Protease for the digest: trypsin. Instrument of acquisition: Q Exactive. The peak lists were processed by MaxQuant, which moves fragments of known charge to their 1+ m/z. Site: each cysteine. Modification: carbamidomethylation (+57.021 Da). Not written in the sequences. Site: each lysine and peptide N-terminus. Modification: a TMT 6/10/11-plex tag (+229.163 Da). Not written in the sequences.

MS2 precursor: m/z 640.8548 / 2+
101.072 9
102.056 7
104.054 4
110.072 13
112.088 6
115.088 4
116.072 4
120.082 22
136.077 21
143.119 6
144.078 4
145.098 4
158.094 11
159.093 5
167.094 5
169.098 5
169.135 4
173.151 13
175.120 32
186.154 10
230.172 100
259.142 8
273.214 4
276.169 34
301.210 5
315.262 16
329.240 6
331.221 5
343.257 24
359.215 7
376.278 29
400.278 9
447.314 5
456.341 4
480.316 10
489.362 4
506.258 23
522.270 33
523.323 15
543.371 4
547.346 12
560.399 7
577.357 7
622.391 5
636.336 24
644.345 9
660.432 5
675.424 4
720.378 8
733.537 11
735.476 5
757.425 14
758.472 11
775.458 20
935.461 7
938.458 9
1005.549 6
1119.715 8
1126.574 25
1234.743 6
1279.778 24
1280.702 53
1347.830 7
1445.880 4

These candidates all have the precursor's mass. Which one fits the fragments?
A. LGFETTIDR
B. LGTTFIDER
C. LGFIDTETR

C = LGFIDTETR.

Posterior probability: 99%
Marked peaks:
m/z 175.120: y_1
m/z 276.169: y_2
m/z 506.258: y_4
m/z 938.458: y_8
m/z 343.257: b_1
m/z 400.278: b_2
m/z 547.346: b_3
m/z 660.432: b_4
m/z 775.458: b_5
m/z 1005.549: b_7
m/z 158.094: y_1-NH3
m/z 259.142: y_2-NH3
m/z 315.262: a_1
m/z 102.056: imm E
m/z 112.088: imm R-NH3
m/z 120.082: imm F
m/z 230.172: tag ion